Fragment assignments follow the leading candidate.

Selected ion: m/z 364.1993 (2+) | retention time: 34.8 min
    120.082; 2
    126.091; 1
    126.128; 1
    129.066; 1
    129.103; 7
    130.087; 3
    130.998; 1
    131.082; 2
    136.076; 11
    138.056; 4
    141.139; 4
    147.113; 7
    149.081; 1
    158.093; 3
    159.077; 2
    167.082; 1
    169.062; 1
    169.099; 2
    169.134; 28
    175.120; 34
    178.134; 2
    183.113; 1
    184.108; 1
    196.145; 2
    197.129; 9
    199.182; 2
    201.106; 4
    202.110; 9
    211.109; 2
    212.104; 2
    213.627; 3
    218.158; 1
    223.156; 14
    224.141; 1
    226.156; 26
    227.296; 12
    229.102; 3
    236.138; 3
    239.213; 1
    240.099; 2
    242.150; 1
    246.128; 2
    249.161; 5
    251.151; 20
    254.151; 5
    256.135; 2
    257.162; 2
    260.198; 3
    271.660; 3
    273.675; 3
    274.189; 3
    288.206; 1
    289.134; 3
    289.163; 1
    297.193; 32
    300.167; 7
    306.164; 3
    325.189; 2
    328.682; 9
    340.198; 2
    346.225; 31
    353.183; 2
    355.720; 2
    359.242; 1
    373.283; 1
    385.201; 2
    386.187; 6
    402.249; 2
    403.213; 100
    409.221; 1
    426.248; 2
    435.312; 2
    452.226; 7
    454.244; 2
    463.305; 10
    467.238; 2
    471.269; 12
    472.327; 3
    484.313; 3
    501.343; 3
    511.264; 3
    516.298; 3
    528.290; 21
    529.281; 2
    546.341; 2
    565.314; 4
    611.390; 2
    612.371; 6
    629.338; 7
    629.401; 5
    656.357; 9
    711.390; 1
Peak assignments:
129.066 b2+
158.093 y1-NH3+
175.120 y1+
184.108 a3+
212.104 b3+
236.138 internal GT[Dehydrated]I-H2O
254.151 internal GT[Dehydrated]I
289.134 y2-NH3+
297.193 a4+
300.167 y5++
306.164 y2+
325.189 b4+
328.682 y6++
385.201 y3-H2O+
386.187 y3-NH3+
403.213 y3+
516.298 y4+
656.357 y6+
Peptide candidates:
1. AGT[Dehydrated]IPMR - strong
Modifications: dehydration on T3
Chemical formula: C31H54N10O8S
Mass error: -0.9 ppm
Explained intensity: 38%

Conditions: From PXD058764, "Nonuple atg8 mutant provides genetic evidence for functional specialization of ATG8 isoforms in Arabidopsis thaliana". The analysed material came from Arabidopsis thaliana. The sample: strain: Col-0; material: seedlings, 7-day-old; extract: streptavidin pull-down of biotinylated proteins, on-bead trypsin digest. The peptides result from digestion with trypsin. Instrument and fragmentation method: Orbitrap Exploris 480, HCD.